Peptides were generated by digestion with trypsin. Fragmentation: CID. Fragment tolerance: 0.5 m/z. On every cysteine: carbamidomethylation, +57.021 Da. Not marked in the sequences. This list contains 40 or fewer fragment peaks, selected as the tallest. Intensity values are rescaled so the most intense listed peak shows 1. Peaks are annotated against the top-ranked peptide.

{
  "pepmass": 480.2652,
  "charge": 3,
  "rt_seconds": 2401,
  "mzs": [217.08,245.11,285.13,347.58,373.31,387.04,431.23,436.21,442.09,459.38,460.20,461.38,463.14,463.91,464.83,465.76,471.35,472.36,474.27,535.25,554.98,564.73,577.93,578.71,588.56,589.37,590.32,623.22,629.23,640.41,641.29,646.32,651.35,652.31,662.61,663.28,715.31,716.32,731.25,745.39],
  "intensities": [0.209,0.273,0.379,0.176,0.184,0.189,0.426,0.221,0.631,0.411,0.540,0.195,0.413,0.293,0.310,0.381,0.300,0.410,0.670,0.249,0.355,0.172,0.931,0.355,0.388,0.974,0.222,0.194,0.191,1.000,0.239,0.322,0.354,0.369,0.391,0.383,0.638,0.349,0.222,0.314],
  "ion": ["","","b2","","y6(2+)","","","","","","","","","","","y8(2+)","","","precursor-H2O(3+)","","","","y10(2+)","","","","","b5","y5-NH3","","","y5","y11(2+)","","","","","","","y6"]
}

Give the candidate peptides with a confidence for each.
HFPQLAVDDLKR (secure, 99%)